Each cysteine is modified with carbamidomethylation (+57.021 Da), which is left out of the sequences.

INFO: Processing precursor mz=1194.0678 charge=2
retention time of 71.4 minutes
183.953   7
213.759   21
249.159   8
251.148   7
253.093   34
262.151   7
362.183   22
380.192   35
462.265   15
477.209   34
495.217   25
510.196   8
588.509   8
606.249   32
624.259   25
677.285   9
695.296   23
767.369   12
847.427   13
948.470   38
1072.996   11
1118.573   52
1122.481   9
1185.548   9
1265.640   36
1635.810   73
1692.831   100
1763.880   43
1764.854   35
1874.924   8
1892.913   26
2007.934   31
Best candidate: ELHDEAGPCLFGITASAESINR
Estimated confidence: probable
Could also be: none in contention
Theoretical neutral mass: 2386.1223 Da
Error: -0.5 ppm
Intensity explained: 84%
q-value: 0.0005
Fragment matches: 251.148 = internal LH, 253.093 = internal HD, 362.183 = b3-H2O, 380.192 = b3, 477.209 = b4-H2O, 495.217 = b4, 606.249 = b5-H2O, 624.259 = b5, 677.285 = b6-H2O, 695.296 = b6, 847.427 = y8, 948.470 = y9, 1072.996 = y20++, 1118.573 = y11, 1122.481 = b10, 1185.548 = prec-NH3++, 1265.640 = y12, 1635.810 = y15, 1692.831 = y16, 1763.880 = y17, 1892.913 = y18, 2007.934 = y19

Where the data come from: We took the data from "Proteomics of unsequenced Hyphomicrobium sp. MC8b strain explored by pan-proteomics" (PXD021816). The sample originates from Hyphomicrobium sp. MC8b. Conditions of this sample: strain: MC8b; material: cells; medium: mineral minimal medium; time: exponential phase; genome: PRJEB40967. Proteolysis: trypsin. Instrument used: Q Exactive HF.